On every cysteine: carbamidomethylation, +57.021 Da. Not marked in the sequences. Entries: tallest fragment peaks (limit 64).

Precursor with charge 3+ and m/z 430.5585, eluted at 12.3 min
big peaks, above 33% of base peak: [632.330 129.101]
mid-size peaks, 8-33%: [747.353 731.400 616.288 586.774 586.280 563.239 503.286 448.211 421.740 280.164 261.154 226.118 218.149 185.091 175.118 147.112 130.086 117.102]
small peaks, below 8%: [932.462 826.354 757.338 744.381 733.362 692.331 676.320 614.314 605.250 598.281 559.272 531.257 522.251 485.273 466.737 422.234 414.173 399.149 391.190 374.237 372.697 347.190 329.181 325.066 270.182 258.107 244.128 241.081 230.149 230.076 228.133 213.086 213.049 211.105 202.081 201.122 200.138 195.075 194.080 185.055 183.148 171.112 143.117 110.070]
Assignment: no confident match

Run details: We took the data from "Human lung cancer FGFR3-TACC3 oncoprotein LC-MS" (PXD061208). This sample is of Homo sapiens origin. Experimental condition: strain: A549; material: cell lysate immunoprecipitate; extract: anti-FLAG immunoprecipitation. Proteolysis was carried out with trypsin. Acquisition details: instrument Orbitrap Exploris 480, fragmentation HCD.